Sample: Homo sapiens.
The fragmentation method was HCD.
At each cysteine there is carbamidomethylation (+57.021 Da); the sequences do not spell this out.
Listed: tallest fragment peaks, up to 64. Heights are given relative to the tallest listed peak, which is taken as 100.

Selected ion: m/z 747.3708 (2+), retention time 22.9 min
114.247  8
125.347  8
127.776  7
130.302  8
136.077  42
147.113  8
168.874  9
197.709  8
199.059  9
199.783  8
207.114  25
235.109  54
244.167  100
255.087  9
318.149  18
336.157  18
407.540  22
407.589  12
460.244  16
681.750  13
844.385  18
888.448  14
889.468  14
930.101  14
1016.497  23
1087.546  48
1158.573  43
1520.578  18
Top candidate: YATAAQNNTVTDPK
Probability: 0.99
Modified residues: none
Chemical formula: C63H100N18O24
Calculated mass: 1492.7158 Da
Observed mass: 1492.727 Da
Order not fixed by the main ion series: Y1-A2, N7-V10, T11-D12
Annotation:
* 147.11 = y1
* 244.17 = y2
* 460.24 = y4
* 888.45 = y8
* 1016.50 = y9
* 1087.55 = y10
* 1158.57 = y11
* 235.11 = b2
* 336.16 = b3
* 318.15 = b3-H2O
* 207.11 = a2
* 136.08 = imm Y